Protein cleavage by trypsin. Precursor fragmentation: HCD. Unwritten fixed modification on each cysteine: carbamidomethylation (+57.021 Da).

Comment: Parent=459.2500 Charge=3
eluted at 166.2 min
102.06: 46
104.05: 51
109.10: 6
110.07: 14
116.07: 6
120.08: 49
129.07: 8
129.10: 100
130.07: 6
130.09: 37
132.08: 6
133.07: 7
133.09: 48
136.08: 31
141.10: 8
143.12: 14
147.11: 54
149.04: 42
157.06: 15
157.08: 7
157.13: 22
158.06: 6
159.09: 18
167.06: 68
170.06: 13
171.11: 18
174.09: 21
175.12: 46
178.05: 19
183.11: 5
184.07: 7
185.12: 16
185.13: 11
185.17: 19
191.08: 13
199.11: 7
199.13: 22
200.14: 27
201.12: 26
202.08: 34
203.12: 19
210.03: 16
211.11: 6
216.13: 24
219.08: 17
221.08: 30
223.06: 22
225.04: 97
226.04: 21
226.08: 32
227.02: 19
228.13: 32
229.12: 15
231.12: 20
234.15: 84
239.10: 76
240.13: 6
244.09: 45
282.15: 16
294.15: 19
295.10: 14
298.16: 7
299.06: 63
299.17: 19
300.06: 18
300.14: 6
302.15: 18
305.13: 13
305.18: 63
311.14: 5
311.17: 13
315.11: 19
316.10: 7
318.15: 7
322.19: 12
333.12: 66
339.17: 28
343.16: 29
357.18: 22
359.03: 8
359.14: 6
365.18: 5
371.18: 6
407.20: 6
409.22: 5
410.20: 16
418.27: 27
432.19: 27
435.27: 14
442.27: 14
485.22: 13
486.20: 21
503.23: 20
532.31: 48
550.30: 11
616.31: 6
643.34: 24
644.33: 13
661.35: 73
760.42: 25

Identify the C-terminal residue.
K, that is, lysine.

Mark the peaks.
y1-H2O: 129.10
y2: 234.15
y6: 661.35
b3: 333.12
y3: 305.18
y1: 147.11
M immonium: 104.05
y5: 532.31
E immonium: 102.06
y1-NH3: 130.09
b2: 202.08
int. VEN: 343.16
int. ENL-H2O: 339.17
y4: 418.27
b4: 432.19
y4-NH3^2: 201.12
y7: 760.42
y6-H2O: 643.34
y2-H2O: 216.13
int. ENL: 357.18
b5-NH3: 486.20
a2: 174.09
b5: 503.23
b3-H2O: 315.11
int. NLA: 299.17
int. MVA: 302.15
a3: 305.13
b5-H2O: 485.22
b3-NH3: 316.10
int. SMV: 318.15
b2-H2O: 184.07
int. SMV-H2O: 300.14
b6: 616.31

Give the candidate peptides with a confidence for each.
NSMVALVENLASK
Confidence: good, 90%